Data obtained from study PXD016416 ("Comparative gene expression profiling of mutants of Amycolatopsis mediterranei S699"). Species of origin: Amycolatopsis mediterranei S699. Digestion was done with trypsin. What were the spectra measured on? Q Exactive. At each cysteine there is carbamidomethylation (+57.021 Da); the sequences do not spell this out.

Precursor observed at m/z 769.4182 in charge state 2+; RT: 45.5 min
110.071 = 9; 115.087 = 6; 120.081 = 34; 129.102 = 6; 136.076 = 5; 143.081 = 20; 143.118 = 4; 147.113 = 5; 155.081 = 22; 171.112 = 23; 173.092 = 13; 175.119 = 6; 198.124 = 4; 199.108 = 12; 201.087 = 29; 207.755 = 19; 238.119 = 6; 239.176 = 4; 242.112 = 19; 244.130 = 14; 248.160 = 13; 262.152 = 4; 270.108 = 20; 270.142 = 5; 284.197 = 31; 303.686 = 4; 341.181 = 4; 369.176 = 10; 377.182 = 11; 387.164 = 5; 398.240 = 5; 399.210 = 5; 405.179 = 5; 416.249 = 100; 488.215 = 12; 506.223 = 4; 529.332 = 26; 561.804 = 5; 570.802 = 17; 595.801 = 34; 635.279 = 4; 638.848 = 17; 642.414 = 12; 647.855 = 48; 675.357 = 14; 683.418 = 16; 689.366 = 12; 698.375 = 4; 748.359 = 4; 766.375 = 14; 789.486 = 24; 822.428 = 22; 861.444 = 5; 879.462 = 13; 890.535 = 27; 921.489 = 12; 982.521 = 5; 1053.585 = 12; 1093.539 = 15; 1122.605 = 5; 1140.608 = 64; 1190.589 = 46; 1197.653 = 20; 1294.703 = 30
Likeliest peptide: AATPGSYTFILPATK (prob. 99%)
Formula: C72H112N16O21
Error: +2.0 ppm
Intensity explained: 54%
Backbone bonds with an ion: 11 of 14
Protein match: Translation factor (RAM_35300, A0A9R0P398)
Location: 91-105
Precursor neutral mass: 1536.822 Da
Order not fixed by the main ion series: G5-S6, P12-A13
Identified fragments: 147.11 (y1); 248.16 (y2); 416.25 (y4); 529.33 (y5); 642.41 (y6); 789.49 (y7); 890.54 (y8); 1053.59 (y9); 1197.65 (y11); 1294.70 (y12); 647.86 (y12 2+); 698.38 (y13 2+); 143.08 (b2); 244.13 (b3); 341.18 (b4); 129.10 (y1-H2O); 398.24 (y4-H2O); 1122.61 (y10-H2O); 561.80 (y10-H2O 2+); 638.85 (y12-H2O 2+); 689.37 (y13-H2O 2+); 115.09 (a2); 155.08 (internal-PG); 171.11 (internal-TP-CO); 173.09 (internal-AT); 199.11 (internal-TP); 242.11 (internal-PGS); 270.14 (internal-ATP); 405.18 (internal-PGSY); 506.22 (internal-PGSYT); 120.08 (imm. F); 136.08 (imm. Y)
Another precursor seems to contribute: EAFPGDVFYLHSR, charge 2, m/z 769.37; its peaks: 175.12 (y1); 201.09 (b2); 262.15 (y2); 399.21 (y3); 675.36 (y5); 822.43 (y6); 921.49 (y7); 1093.54 (y9); 1190.59 (y10)